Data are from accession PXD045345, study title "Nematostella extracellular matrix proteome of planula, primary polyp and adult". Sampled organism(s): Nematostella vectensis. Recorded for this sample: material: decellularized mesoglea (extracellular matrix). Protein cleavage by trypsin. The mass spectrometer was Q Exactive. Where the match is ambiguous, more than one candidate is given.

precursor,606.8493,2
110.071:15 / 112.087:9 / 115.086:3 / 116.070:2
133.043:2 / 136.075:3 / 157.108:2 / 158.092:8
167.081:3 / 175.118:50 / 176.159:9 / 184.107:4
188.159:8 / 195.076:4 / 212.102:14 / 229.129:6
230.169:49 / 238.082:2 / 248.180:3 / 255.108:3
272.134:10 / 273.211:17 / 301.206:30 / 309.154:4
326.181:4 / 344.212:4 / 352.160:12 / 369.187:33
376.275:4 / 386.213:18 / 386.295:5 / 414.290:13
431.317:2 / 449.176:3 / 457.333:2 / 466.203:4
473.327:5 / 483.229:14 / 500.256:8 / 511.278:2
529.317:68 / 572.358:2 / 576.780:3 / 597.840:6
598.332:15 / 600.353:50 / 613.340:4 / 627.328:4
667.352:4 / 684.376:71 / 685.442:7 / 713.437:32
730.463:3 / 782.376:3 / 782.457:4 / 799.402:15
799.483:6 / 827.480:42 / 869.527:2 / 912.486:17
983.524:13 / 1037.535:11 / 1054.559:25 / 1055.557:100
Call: (+229.16)-ALDAINPNR (0.99)
Mass error: +1.3 ppm; Explained intensity: 69%; Cleavages seen: 7 of 8; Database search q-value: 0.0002; Protein: Arginase (NEMVEDRAFT_v1g241846, A7RZV8); Location: 233-241; Protein's organism: Nematostella vectensis
Ion assignments: 175.12 is y1 +R; 386.21 is y3 +PN; 500.26 is y4 +N; 613.34 is y5 +I; 684.38 is y6 +A; 799.40 is y7 +D; 912.49 is y8 +L; 301.21 is b1 +(+229.16)-A; 414.29 is b2 +L; 529.32 is b3 +D; 600.35 is b4 +A; 713.44 is b5 +I; 827.48 is b6 +N; 157.11 is y1-H2O; 158.09 is y1-NH3; 272.13 is y2-NH3; 369.19 is y3-NH3; 483.23 is y4-NH3; 667.35 is y6-NH3; 782.38 is y7-NH3; 273.21 is a1; 386.30 is a2; 572.36 is a4; 685.44 is a5; 799.48 is a6; 597.84 is precursor-H2O²⁺; 598.33 is precursor-NH3²⁺; 184.11 is int NP-CO; 212.10 is int NP; 112.09 is R-NH3 immonium; 230.17 is tag ion